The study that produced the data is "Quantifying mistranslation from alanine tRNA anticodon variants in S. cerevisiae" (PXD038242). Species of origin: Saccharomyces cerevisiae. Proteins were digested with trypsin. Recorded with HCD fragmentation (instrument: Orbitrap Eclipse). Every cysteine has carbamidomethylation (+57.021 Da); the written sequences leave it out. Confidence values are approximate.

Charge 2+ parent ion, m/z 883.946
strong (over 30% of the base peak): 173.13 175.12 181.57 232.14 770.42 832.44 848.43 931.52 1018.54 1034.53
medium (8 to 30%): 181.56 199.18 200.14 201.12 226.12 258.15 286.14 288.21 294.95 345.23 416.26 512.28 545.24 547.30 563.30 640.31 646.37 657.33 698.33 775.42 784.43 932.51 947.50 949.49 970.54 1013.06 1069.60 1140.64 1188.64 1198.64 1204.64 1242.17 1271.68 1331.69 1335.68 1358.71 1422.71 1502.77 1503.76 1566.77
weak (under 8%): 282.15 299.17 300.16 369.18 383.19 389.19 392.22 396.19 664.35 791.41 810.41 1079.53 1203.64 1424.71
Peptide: SIGSSM(ox)K(ac)SVGEVMAIGR
Assignment confidence: likely
Also possible: SIGSSMK(ac)SVGEVM(ox)AIGR, unlikely
Same sequence; the site is what is uncertain.
Species: Saccharomyces cerevisiae
Fragment annotation for the leading candidate:
173.13	a2
175.12	y1
201.12	b2
232.14	y2
258.15	b3
286.14	int VGE
345.23	y3
416.26	y4
547.30	y5
646.37	y6
775.42	y7
832.44	y8
1018.54	y10
1188.64	y11
1271.68	y12-CH4SO
1335.68	y12
1358.71	y13-CH4SO
1422.71	y13
1502.77	y15-CH4SO
1566.77	y15